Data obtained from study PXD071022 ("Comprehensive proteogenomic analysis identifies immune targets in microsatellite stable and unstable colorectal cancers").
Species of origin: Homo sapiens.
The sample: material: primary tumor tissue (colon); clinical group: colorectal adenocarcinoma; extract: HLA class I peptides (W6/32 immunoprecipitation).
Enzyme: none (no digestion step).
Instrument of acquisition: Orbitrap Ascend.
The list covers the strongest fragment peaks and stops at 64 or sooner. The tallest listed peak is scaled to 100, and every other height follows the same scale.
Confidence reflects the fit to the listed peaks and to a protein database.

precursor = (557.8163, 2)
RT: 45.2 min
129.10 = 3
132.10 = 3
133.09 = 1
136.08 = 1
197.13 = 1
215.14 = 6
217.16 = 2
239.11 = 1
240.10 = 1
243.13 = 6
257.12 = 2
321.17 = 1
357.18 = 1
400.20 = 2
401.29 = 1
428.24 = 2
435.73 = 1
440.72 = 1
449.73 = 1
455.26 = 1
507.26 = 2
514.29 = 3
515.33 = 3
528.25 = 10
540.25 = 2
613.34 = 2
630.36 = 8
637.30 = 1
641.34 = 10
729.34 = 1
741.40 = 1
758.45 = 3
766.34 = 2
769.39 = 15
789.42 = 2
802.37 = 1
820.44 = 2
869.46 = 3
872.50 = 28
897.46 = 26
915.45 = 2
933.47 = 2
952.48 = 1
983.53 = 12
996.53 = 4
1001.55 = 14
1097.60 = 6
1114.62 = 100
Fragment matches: y_1 +L = 132.10, y_3 +IR = 401.29, y_4 +N = 515.33, y_5 +D = 630.36, y_6 +K = 758.45, y_7 +N = 872.50, y_8 +E = 1001.55, b_2 +LE = 243.13, b_3 +N = 357.18, b_8 = 983.53, y_7-NH3++ = 428.24, a_2 = 215.14, precursor = 1114.62
Shortlist:
* LENKDNIRL 99%
Mods: none; Formula: C47H83N15O16; Monoisotopic mass: 1113.6142 Da; Precursor error: +3.4 ppm; Bond coverage: 7 of 8; Protein: Ubiquitin-like-conjugating enzyme ATG3 (ATG3, Q9NT62); Location: 128-136; Taxon: Homo sapiens; Residues the ladder does not order: I7-R8